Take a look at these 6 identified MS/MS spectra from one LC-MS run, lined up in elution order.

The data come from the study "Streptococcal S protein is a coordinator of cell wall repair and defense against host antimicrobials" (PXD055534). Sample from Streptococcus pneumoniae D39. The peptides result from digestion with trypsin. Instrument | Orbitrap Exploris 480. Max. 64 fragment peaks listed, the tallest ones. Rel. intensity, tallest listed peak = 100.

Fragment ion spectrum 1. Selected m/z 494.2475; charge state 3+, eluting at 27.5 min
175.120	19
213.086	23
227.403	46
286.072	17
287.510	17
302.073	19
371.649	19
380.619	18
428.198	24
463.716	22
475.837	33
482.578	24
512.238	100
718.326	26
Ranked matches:
1. ETVKPAHSHGFDR | probable, 90%
Precursor error: -0.8 ppm; Order not shown by the fragments: E1-K4, S8-D12
Fragment assignments: 175.12 y1; 213.09 b2-H2O; 428.20 y7++; 463.72 y8++; 512.24 y9++; 718.33 y6

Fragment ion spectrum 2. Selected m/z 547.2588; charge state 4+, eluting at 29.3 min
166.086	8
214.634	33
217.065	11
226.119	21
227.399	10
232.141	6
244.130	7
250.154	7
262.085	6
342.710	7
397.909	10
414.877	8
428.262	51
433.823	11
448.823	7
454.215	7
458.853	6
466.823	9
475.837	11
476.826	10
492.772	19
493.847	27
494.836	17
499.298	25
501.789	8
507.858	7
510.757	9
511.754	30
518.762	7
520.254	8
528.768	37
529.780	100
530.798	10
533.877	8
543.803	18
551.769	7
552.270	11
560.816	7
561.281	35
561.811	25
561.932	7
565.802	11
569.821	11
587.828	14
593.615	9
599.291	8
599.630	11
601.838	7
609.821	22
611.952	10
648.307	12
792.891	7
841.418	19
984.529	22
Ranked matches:
1. GSVM(ox)NPNDHPHGGGEGKAPVGR | probable, 90%
Precursor error: -1.0 ppm; Order not shown by the fragments: G1-V3, N7-H9, P10-H11, G12-E15, G16-K17, P19-V20, G21-R22
Fragment assignments: 214.63 y4++; 226.12 b3-H2O; 232.14 y2; 244.13 b3; 250.15 y5++; 342.71 y7++; 428.26 y4; 492.77 y11++; 499.30 y5; 561.28 y17+++; 599.29 y18+++; 599.63 y18+++ isotope; 609.82 y13++; 648.31 y19+++; 792.89 y16++; 841.42 y17++; 984.53 y11

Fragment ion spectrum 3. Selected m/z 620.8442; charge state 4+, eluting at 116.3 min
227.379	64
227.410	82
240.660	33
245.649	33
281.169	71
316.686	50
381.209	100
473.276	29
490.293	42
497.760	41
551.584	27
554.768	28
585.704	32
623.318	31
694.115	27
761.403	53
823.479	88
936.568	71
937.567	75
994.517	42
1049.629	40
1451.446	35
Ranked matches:
1. VRPHAAEIANDAWIIGHLDLIR | probable, 90%
Precursor error: +1.2 ppm; Order not shown by the fragments: V1-H4, I8-A12, G16-R22
Fragment assignments: 245.65 b4++; 281.17 b5++; 316.69 b6++; 381.21 b7++; 490.29 b4; 623.32 b12++; 761.40 b7; 823.48 y7; 936.57 y8; 937.57 y8 isotope; 1049.63 y9

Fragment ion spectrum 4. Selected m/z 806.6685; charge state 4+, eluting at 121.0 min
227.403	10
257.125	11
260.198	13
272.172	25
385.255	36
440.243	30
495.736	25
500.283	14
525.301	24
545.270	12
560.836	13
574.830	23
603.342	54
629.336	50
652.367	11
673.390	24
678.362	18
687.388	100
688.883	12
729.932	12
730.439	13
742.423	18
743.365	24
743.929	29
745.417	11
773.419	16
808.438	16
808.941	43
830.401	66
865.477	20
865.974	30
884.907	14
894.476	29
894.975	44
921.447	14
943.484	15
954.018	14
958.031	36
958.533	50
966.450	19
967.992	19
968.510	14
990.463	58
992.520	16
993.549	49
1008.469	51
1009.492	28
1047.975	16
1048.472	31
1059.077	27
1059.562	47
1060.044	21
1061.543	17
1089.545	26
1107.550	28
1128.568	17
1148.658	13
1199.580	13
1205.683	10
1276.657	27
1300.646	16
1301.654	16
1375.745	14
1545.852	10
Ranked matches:
1. AVVHGDVEGGSVMAGQIAGLVSKEETAEEILK | probable, 90%
Precursor error: +0.2 ppm; Order not shown by the fragments: A1-V7, E8-G10, G15-Q16, G19-L20, S22-K23, E24-I30, L31-K32
Fragment assignments: 257.13 internal AGQ; 260.20 y2; 495.74 b11-H2O++; 545.27 b12-H2O++; 678.36 b7; 773.42 y14++; 808.94 y15++; 865.48 y16++; 865.97 y16++ isotope; 921.45 b10; 958.03 y18++; 958.53 y18++ isotope; 990.46 b11-H2O; 993.55 y19++; 1008.47 b11; 1009.49 b22-NH3++; 1059.08 y20++; 1061.54 y9; 1089.55 b12-H2O; 1107.55 b12; 1276.66 y11; 1375.75 y12; 1545.85 y14

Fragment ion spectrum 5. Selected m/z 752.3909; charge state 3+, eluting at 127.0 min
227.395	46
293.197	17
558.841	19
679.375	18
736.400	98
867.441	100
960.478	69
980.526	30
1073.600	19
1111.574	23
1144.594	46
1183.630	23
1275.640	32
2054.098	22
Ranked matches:
1. AFRELVDEIAMLMGYEVLR | probable, 90%
Precursor error: +0.8 ppm; Order not shown by the fragments: A1-E8, I9-A10, Y15-R19
Fragment assignments: 679.38 y5; 736.40 y6; 867.44 y7; 960.48 b8; 980.53 y8; 1111.57 y9; 1144.59 b10; 1275.64 b11

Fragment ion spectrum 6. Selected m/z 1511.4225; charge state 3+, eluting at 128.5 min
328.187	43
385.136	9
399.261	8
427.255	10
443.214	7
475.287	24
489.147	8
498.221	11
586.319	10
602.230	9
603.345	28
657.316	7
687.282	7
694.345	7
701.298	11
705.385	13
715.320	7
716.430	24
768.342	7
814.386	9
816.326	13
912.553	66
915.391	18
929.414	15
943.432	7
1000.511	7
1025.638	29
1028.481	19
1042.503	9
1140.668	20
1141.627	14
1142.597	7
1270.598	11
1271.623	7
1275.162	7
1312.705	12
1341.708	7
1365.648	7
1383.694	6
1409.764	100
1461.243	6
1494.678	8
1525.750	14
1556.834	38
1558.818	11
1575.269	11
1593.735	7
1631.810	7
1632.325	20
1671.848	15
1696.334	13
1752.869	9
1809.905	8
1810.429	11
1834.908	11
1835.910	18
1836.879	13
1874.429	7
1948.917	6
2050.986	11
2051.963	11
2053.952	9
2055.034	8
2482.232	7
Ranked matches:
1. VDLVDDEELLELVEMEIRDLLSEYDFPGDDLPVIQGSALK | confident, 99%
Precursor error: +0.0 ppm; Order not shown by the fragments: V1-L3, M15-L21, S22-E23, G28-D29, P32-V33, G36-K40
Fragment assignments: 328.19 b3; 385.14 internal PGDD; 399.26 a4; 427.26 b4; 443.21 internal DLVD; 475.29 y5; 489.15 internal DDEE; 498.22 internal PGDDL; 586.32 y6-NH3; 603.35 y6; 657.32 b6; 705.39 y14++; 716.43 y7; 768.34 b7-H2O; 912.55 y9; 915.39 b8; 1025.64 y10; 1028.48 b9; 1140.67 y11; 1270.60 b11; 1312.71 y13; 1383.69 b12; 1409.76 y14; 1461.24 y26++; 1525.75 y27++; 1556.83 y15; 1575.27 y28++; 1631.81 y29++; 1632.33 y29++ isotope; 1671.85 y16; 1696.33 y30++; 1752.87 y31++; 1834.91 y17; 1835.91 y17 isotope; 2050.99 y19; 2482.23 b21